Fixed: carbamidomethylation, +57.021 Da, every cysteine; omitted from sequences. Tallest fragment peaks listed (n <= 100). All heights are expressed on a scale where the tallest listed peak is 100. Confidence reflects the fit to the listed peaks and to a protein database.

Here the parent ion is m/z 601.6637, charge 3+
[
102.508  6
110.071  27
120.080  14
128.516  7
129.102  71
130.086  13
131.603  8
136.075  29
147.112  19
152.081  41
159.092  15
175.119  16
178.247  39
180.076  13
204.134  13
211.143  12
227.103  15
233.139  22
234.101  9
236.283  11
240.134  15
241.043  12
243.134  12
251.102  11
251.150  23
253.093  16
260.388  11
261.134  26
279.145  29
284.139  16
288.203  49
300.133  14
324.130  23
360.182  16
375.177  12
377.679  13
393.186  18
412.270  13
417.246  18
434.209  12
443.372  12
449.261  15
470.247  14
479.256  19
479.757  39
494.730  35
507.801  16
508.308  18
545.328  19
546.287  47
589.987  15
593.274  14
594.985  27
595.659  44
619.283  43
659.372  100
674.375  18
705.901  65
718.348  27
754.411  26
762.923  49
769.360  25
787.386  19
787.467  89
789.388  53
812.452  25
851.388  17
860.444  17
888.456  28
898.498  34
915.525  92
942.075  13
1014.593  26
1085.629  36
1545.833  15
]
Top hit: [Acetyl]-HVNPEVAVQKLEELR (0.85)
Modified residues: acetylation on the N-terminus
Intensity explained: 58%
Bond coverage: 13 of 14
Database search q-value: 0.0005
Residues whose order the peaks leave open: P4-E5
Annotation: immonium H at 110.071, a1 at 152.081, y1 at 175.119, b1 at 180.076, internal-PE at 227.103, internal-LE at 243.134, a2 at 251.150, b2-H2O at 261.134, b2 at 279.145, y2 at 288.203, b3-H2O at 375.177, b3 at 393.186, y3 at 417.246, y7-H2O(2+) at 449.261, y8(2+) at 507.801, y4 at 546.287, prec-H2O(3+) at 595.659, b5 at 619.283, y5 at 659.372, y12(2+) at 705.901, b6 at 718.348, y13-NH3(2+) at 754.411, y13(2+) at 762.923, y6 at 787.467, b7 at 789.388, y14(2+) at 812.452, b8 at 888.456, y7-NH3 at 898.498, y7 at 915.525, y8 at 1014.593, y9 at 1085.629

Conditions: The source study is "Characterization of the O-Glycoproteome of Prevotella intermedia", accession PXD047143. Derived from Prevotella intermedia ATCC 25611 = DSM 20706. The sample: strain: ATCC 25611. The protein sample was treated with trypsin for digestion. Instrument = Orbitrap Fusion Lumos.